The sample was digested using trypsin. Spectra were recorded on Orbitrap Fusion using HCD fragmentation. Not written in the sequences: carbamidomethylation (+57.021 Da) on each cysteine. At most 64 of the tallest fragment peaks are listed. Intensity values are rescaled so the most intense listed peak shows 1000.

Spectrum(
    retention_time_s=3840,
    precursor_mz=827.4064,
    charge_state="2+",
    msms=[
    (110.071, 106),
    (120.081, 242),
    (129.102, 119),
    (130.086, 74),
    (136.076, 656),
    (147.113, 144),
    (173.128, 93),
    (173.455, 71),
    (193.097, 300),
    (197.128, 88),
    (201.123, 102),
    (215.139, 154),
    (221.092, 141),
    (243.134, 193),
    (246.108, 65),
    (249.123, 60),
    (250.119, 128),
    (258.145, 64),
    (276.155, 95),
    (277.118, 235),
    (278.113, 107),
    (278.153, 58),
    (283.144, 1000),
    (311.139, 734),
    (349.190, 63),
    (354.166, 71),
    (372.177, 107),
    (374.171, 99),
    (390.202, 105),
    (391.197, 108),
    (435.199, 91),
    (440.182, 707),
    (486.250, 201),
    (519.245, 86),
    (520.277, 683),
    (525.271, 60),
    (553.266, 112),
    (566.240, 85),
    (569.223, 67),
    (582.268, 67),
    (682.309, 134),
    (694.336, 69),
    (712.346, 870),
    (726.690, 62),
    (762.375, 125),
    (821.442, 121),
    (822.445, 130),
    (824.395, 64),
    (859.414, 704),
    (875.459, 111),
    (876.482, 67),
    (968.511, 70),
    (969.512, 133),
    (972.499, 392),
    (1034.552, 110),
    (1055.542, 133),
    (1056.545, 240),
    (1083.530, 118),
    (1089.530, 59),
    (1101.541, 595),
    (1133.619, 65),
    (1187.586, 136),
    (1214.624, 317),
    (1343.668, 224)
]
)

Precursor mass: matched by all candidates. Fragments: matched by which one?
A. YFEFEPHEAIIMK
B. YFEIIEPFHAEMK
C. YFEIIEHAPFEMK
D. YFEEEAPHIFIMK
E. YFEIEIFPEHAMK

The peptide is YFEIEIFPEHAMK (E). Matched b and y ions per candidate: 6 for A, 10 for B, 9 for C, 7 for D and 14 for E.

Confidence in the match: 99%
Marked peaks:
a2 283.144
y6 712.346
b2 311.139
b3 440.182
y7 859.414
Y immonium 136.076
y9 1101.541
y8 972.499
y10 1214.624
F immonium 120.081
internal FE 277.118
y11 1343.668
y4 486.250
internal EI 243.134
internal EI-CO 215.139
y1 147.113
b5 682.309
y1-H2O 129.102
y9-H2O 1083.530
b4 553.266
internal EIE 372.177
H immonium 110.071
internal FEI 390.202
internal FPE 374.171
internal PEHA 435.199
internal FEIE 519.245
internal PEHAM 566.240
y1-NH3 130.086
internal EIE-H2O 354.166
y6-H2O 694.336
y3 349.190
internal FE-CO 249.123
a4 525.271
y2 278.153
Likely also present: GYSGTMSFSTLPFEK (2+, m/z 826.39): b2 221.092, y2 276.155, y4 520.277, y7 821.442, y8 968.511, y9 1055.542